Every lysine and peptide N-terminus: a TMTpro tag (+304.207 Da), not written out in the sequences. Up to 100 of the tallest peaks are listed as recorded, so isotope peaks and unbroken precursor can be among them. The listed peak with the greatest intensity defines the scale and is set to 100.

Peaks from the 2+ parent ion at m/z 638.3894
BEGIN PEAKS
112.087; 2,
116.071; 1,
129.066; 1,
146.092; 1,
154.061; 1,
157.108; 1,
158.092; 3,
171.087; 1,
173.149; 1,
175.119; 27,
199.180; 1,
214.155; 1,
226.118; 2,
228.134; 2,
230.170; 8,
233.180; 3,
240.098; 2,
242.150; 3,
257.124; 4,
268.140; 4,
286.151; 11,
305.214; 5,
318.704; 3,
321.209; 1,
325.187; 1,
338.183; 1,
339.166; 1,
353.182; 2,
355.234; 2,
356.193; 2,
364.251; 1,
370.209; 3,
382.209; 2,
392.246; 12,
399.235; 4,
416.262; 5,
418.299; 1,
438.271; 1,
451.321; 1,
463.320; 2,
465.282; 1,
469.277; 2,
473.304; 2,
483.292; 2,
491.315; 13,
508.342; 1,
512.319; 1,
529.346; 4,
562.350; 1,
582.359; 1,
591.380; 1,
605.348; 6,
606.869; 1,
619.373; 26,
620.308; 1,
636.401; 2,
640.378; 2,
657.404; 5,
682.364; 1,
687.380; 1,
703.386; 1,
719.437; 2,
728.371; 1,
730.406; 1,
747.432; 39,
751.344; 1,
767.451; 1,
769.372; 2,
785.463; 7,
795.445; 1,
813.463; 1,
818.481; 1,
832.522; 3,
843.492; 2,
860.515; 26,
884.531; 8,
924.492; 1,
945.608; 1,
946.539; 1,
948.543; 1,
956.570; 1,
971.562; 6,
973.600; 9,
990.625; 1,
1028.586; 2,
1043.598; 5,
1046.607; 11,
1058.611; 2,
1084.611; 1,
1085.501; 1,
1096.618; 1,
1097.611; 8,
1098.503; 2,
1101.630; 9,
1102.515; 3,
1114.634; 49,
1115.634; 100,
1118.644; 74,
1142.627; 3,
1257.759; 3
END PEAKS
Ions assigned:
| m/z | ion |
|---|---|
| 112.09 | imm R-NH3 |
| 157.11 | y1-H2O+ |
| 158.09 | y1-NH3+ |
| 175.12 | y1+ |
| 286.15 | y2-NH3+ |
| 305.21 | whole tag |
| 355.23 | QLI internal |
| 356.19 | VQQ internal |
| 364.25 | a1+ |
| 370.21 | QQL internal |
| 392.25 | b1+ |
| 399.24 | y3-NH3+ |
| 416.26 | y3+ |
| 463.32 | a2+ |
| 469.28 | VQQL internal |
| 473.30 | b2-H2O+ |
| 483.29 | QQLI internal |
| 491.32 | b2+ |
| 512.32 | y4-NH3+ |
| 529.35 | y4+ |
| 591.38 | a3+ |
| 619.37 | b3+ |
| 640.38 | y5-NH3+ |
| 657.40 | y5+ |
| 719.44 | a4+ |
| 730.41 | b4-NH3+ |
| 747.43 | b4+ |
| 785.46 | y6+ |
| 832.52 | a5+ |
| 843.49 | b5-NH3+ |
| 860.52 | b5+ |
| 884.53 | y7+ |
| 945.61 | a6+ |
| 956.57 | b6-NH3+ |
| 973.60 | b6+ |
Suggested sequence: SVQQLIQR 0.99
Mods: only the fixed ones | Chemical formula: C49[13C]7H99N15[15N]2O16 | Intensity explained: 40% | Order not shown by the fragments: none

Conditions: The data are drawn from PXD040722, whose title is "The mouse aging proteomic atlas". The biological material was derived from Mus musculus. Proteomic atlas of aging across eight mouse tissues (aorta, brain, heart, kidney, liver, lung, gastrocnemius muscle, abdominal skin) from male mice aged 6, 15, 24 and 30 months, with 4 biological replicates per age. Whole-tissue lysates and, for five tissues, a low-soluble protein-enriched fraction were analysed with TMT16plex labelling, so each multiplexed run combines all ages. Conditions of this sample: strain: C57BL/6J; genotype: wild type; mixed in run: ages 6, 15, 24 and 30 months. Enzyme used for proteolysis: trypsin. The mass spectrometer used for acquisition was Orbitrap Fusion Lumos.